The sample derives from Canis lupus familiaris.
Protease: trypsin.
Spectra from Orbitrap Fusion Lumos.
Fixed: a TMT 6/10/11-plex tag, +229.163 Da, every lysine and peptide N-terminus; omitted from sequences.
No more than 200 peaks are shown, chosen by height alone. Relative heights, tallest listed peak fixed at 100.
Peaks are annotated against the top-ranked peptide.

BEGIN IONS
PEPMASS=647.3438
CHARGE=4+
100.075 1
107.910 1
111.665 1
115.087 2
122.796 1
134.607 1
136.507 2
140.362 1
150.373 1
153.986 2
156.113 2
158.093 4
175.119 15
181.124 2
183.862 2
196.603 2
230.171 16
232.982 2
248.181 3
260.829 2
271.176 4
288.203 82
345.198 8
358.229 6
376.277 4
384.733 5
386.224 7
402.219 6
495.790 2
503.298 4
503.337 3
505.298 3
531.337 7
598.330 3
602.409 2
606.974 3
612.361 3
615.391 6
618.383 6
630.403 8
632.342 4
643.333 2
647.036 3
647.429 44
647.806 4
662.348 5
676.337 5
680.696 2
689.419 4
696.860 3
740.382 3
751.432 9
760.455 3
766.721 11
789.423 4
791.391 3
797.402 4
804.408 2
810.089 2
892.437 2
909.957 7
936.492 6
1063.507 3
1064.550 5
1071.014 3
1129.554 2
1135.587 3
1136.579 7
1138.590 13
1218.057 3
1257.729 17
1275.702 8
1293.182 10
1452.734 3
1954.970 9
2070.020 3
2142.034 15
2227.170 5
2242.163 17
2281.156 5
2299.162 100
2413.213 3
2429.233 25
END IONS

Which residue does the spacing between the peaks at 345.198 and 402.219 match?
The difference is 57.021, which corresponds to glycine (G), residue mass 57.021.

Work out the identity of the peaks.
175.12 (y1 +R) | 288.20 (y2 +L) | 503.30 (y7^2) | 632.34 (y9^2 +EE) | 696.86 (y10^2 +E) | 740.38 (y11^2 +S) | 797.40 (y12^2 +N) | 909.96 (y14^2 +PQ) | 606.97 (y14^3) | 2242.16 (y18) | 345.20 (b1 +D) | 402.22 (b2 +G) | 612.36 (b4 +PL) | 384.73 (b5^2 +R) | 662.35 (b10^2) | 1452.73 (b11 +E) | 791.39 (b12^2 +E) | 680.70 (b14^3 +KT) | 2299.16 (b17 +GSD) | 158.09 (y1-NH3) | 271.18 (y2-NH3) | 751.43 (b5-NH3) | 2281.16 (b17-H2O) | 230.17 (cleaved tag)

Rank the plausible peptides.
* DGPLRPQNSEEEKTGSDLR (secure, 99%)

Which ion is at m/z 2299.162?
The peak at m/z 2299.162 is b17: the first 17 residues (DGPLRPQNSEEEKTGSD), charge 1+.

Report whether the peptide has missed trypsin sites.
Uncut after K13; total 1.